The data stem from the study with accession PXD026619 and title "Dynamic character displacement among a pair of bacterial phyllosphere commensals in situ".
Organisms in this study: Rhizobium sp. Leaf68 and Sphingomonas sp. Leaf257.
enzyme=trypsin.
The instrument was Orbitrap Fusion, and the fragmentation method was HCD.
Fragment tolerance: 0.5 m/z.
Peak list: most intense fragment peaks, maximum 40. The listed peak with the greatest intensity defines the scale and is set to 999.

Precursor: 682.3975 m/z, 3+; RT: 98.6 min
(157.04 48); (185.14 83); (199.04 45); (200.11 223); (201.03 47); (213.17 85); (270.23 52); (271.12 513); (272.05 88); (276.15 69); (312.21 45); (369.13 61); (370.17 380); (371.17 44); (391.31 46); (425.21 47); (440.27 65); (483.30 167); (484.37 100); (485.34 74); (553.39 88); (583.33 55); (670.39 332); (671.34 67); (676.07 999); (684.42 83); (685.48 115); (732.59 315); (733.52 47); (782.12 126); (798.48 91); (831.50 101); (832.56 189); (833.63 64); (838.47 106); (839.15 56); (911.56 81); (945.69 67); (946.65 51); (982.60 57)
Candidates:
- (carb)-GVAVLVIPGDVALKPAPETR (prob. 0.90)
Mods: carbamylation on the N-terminus
Molecular formula: C92H157N25O27
Monoisotopic mass: 2044.1681 Da
Precursor error: +1.3 ppm
Share of listed intensity explained: 69%
Bonds covered: 11 of 19
Source protein: Pyruvate dehydrogenase [ubiquinone] (poxB, A0ABU5LSY9)
Location: 153-172
Order taken from the database: G1-V2, P8-V11, P15-E18, T19-R20
Matched peaks: y13²⁺ 676.07, b3 271.12, b4 370.17, y6 670.39, y14²⁺ 732.59, b2 200.11, b5 483.30, y15²⁺ 782.12, y16²⁺ 838.47, b9-H2O 831.50, y7 798.48, y8 911.56, y2 276.15, y6+i 671.34, y9 982.60, y1-H2O 157.04, b4+i 371.17